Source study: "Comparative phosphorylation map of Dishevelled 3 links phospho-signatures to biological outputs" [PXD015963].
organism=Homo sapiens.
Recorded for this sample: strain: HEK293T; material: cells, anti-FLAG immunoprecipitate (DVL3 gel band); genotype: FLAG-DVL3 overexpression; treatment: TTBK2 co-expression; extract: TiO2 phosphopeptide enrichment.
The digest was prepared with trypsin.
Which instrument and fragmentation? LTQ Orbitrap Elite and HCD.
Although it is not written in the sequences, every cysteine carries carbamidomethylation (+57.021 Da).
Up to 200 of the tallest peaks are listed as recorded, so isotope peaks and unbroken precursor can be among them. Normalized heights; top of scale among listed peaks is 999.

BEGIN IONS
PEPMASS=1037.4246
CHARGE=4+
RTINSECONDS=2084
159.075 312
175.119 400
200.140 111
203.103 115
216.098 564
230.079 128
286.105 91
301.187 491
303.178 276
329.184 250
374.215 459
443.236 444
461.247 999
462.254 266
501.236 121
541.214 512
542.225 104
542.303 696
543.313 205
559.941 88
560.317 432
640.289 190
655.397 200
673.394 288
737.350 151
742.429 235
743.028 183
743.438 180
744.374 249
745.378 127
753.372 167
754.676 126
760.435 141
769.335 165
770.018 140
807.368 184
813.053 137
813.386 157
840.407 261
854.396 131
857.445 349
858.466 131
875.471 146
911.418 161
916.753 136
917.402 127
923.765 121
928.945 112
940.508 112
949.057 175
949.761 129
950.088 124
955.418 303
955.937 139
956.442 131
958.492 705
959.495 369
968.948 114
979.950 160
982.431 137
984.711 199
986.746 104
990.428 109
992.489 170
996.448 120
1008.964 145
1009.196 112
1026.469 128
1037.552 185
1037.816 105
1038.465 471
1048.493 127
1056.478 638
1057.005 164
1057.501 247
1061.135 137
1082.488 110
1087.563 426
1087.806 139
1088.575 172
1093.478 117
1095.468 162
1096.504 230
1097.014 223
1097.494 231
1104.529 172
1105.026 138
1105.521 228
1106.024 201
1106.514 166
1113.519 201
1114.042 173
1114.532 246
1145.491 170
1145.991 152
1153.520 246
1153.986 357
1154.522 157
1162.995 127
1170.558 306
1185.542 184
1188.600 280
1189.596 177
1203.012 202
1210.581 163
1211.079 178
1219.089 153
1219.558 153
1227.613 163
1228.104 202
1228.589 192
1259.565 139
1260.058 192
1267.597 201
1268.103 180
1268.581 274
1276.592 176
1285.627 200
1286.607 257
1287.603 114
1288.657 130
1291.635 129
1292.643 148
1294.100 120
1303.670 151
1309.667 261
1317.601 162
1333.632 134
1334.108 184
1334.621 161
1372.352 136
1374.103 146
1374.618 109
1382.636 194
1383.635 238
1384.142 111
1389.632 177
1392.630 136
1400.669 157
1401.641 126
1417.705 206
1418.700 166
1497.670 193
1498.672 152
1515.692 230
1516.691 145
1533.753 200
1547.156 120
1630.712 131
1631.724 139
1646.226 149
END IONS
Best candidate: TGGIGDSRPPS(+79.97)FHPHAGGGS(+79.97)QENLDNDTETDSLVS(+79.97)AQR
Reliability: toss-up, 45%
Not ruled out: TGGIGDSRPPS(+79.97)FHPHAGGGS(+79.97)QENLDNDTETDS(+79.97)LVSAQR (long shot, 10%); TGGIGDS(+79.97)RPPSFHPHAGGGS(+79.97)QENLDNDTETDSLVS(+79.97)AQR (long shot, 10%); TGGIGDS(+79.97)RPPS(+79.97)FHPHAGGGSQENLDNDTETDSLVS(+79.97)AQR (long shot, 5%)
Fragment matches under the best match: 175.119 is y1 | 303.178 is y2 | 374.215 is y3 | 541.214 is y4 | 640.289 is y5 | 753.372 is y6 | 840.407 is y7 | 955.418 is y8 | 1056.478 is y9 | 159.075 is b2 | 216.098 is b3 | 329.184 is b4 | 501.236 is b6 | 744.374 is b8 | 443.236 is y4-H3PO4 | 542.303 is y5-H3PO4 | 655.397 is y6-H3PO4 | 742.429 is y7-H3PO4 | 857.445 is y8-H3PO4 | 958.492 is y9-H3PO4 | 1188.600 is y11-H3PO4 | 1008.964 is y18-H3PO4++ | 1291.635 is b13-H3PO4 | 301.187 is a4 | 743.438 is y7-H3PO4 isotope | 745.378 is b8 isotope | 959.495 is y9-H3PO4 isotope | 1189.596 is y11-H3PO4 isotope | 1292.643 is b13-H3PO4 isotope